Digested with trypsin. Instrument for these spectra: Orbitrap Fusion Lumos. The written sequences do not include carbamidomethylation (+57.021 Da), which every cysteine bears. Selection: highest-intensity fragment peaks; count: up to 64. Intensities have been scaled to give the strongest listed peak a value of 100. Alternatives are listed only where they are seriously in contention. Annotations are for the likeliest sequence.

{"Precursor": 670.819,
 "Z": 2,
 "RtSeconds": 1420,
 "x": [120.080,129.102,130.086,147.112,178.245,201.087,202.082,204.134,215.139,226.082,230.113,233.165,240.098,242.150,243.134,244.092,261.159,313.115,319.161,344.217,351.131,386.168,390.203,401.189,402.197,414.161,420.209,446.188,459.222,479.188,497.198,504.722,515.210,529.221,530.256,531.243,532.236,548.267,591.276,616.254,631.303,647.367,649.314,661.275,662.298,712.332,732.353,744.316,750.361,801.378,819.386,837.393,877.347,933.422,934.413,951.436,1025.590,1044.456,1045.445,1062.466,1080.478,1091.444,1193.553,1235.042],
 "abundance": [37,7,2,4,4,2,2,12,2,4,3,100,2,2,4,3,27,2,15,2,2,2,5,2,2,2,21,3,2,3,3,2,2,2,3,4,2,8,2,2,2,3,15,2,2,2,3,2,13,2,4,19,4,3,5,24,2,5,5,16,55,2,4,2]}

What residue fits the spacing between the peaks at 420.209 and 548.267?
The two peaks differ by 128.058; this matches glutamine (Q), residue mass 128.059.

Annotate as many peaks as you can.
y1+ +K at 147.112 | y2+ +G at 204.134 | y3+ +N[Deamidated] at 319.161 | y4+ +T at 420.209 | y5+ +Q at 548.267 | y6+ +T at 649.314 | y7+ +T at 750.361 | y8+ +S at 837.393 | y9+ +N at 951.436 | y10+ +E at 1080.478 | y11+ +I at 1193.553 | b2+ +FI at 261.159 | b3+ +E at 390.203 | b5+ +NS at 591.276 | y1-H2O+ at 129.102 | y1-NH3+ at 130.086 | y4-H2O+ at 402.197 | y5-H2O+ at 530.256 | y5-NH3+ at 531.243 | y6-H2O+ at 631.303 | y7-H2O+ at 732.353 | y8-H2O+ at 819.386 | y9-H2O+ at 933.422 | y9-NH3+ at 934.413 | y10-H2O+ at 1062.466 | a2+ at 233.165 | internal NS at 202.082 | internal IE-CO at 215.139 | internal EN-H2O at 226.082 | internal TQ at 230.113 | internal IE at 243.134 | internal EN at 244.092 | internal TQTN[Deamidated] at 446.188 | imm. F at 120.080

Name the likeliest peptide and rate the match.
FIENSTTQTN[Deamidated]GK (prob. 99%)

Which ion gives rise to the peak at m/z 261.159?
The annotation at m/z 261.159 is b2+, which stands for the first 2 residues (FI), charge 1+.